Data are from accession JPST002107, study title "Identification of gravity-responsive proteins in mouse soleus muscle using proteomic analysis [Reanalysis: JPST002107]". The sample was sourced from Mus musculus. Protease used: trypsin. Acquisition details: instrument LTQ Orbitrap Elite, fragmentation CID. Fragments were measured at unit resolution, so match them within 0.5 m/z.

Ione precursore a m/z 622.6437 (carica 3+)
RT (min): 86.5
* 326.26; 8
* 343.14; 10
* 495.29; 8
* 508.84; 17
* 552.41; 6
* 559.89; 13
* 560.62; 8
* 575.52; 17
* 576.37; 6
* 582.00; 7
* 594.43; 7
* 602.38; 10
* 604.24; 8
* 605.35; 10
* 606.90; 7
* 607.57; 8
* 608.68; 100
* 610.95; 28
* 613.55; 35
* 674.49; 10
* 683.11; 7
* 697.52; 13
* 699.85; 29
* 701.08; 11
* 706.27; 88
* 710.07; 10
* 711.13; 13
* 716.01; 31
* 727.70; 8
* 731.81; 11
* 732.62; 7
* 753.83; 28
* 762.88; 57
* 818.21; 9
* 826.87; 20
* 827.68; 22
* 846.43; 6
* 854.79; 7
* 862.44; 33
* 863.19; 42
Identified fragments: 559.89 [y8++] | 706.27 [y10++ +YE] | 762.88 [y11++ +L] | 508.84 [y11+++] | 826.87 [y12++ +E] | 862.44 [y13++ +A] | 575.52 [y13+++] | 343.14 [b3 +[Carbamyl]-VAE] | 846.43 [b13++]
Assignment: [Carbamyl]-VAELYEEEMRELRR (highly likely)
Mods: carbamylation on the N-terminus | Precursor mass error: -0.5 ppm | Bond coverage: 6 of 13 | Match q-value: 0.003 | Taxon: Mus musculus